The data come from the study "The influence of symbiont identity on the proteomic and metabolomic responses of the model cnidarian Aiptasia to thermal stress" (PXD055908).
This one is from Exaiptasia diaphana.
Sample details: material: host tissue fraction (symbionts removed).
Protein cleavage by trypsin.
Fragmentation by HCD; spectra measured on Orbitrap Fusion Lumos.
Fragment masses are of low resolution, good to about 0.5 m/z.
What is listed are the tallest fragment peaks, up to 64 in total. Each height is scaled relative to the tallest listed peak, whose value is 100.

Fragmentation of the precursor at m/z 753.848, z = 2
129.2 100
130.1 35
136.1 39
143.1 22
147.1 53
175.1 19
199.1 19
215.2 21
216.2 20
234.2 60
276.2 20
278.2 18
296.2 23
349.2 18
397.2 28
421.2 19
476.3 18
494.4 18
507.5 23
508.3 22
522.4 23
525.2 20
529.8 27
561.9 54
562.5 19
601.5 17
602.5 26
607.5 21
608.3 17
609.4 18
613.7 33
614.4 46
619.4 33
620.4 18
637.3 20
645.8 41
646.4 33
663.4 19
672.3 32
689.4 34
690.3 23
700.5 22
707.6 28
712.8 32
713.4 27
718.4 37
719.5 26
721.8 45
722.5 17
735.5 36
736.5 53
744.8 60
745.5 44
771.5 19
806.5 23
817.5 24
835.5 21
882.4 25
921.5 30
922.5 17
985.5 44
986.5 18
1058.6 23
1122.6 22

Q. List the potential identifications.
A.
1) ESPAHDVVM[Oxidation]QYSK (confident)

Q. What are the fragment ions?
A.
147.1 y1
234.2 y2
397.2 y3
525.2 y4
672.3 y5
771.5 y6
985.5 y8
1122.6 y9
561.9 y9 2+
645.8 y11 2+
689.4 y12 2+
522.4 b5
637.3 b6
736.5 b7
835.5 b8
129.2 y1-H2O
199.1 b2-H2O
296.2 b3-H2O
817.5 b8-H2O
744.8 precursor-H2O 2+
136.1 immonium Y
986.5 y8 M+1

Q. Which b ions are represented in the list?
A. b5, b6, b7 and b8.